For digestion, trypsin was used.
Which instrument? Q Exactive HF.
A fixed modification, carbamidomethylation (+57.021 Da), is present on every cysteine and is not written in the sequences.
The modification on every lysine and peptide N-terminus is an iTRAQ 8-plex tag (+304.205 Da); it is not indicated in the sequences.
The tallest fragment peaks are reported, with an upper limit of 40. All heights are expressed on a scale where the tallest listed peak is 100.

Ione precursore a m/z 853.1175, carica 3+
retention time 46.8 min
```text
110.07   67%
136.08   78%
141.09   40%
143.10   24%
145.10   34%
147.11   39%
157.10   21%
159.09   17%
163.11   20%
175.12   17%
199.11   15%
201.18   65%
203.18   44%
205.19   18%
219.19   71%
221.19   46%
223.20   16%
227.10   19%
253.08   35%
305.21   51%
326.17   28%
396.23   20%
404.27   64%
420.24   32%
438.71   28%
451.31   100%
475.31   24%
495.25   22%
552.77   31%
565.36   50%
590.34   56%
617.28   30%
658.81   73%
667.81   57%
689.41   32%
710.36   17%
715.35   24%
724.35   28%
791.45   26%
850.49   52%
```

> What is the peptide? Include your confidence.
DFHGDLN(+0.98)ETLFIGEVNK
Probability correct: 98%

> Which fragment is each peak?
y1: 451.31
y2: 565.36
y5: 850.49
b1: 420.24
b5 2+: 438.71
b6 2+: 495.25
b7 2+: 552.77
b8 2+: 617.28
b9 2+: 667.81
b10 2+: 724.35
b9-H2O 2+: 658.81
b10-H2O 2+: 715.35
immonium H: 110.07

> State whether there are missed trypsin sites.
None present.

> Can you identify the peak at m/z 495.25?
mz=495.25; ion=b6 2+; description=the first 6 residues (DFHGDL), charge 2+